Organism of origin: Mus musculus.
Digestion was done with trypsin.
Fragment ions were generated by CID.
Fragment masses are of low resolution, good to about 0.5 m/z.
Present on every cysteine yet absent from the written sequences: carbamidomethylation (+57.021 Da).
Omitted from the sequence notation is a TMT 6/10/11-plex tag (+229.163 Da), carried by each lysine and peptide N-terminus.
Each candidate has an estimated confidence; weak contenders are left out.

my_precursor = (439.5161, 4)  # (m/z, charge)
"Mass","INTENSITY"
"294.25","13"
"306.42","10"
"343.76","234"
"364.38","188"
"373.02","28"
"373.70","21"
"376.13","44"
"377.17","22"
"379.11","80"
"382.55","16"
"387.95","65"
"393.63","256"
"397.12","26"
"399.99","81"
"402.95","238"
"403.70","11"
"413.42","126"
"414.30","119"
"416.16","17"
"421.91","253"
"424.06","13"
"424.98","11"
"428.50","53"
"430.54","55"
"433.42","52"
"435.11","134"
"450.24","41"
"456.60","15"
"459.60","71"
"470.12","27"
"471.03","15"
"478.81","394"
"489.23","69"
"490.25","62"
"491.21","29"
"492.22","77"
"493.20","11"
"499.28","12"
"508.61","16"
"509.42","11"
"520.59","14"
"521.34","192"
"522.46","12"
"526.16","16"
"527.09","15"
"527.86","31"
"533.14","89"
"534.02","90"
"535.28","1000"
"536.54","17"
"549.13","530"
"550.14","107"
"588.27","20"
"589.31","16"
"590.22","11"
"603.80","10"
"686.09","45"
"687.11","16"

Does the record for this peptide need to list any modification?
The answer is no.

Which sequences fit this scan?
1) KTGPNLHGLFGR: 0.99

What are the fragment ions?
379.11 y(3)+ +FGR | 492.22 y(4)+ +L | 549.13 y(5)+ +G | 343.76 y(6)++ +H | 399.99 y(7)++ +L | 478.81 b(5)++ | 535.28 b(6)++ +L | 402.95 b(7)+++ +H | 421.91 b(4)++ or b(8)+++ | 435.11 prec-H2O++++ | 493.20 y(4)+ iso1 | 550.14 y(5)+ iso1

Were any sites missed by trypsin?
Count: 1. Location: after K1.

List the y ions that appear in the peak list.
y3, y4, y5, y6 and y7.

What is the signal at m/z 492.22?
m/z 492.22 corresponds to y(4)+, i.e. the last 4 residues (LFGR), charge 1+.

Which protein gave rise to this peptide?
Cytochrome c, somatic (Cycs, P62897), residues 28 to 39; number of other genes with the same peptide: 2.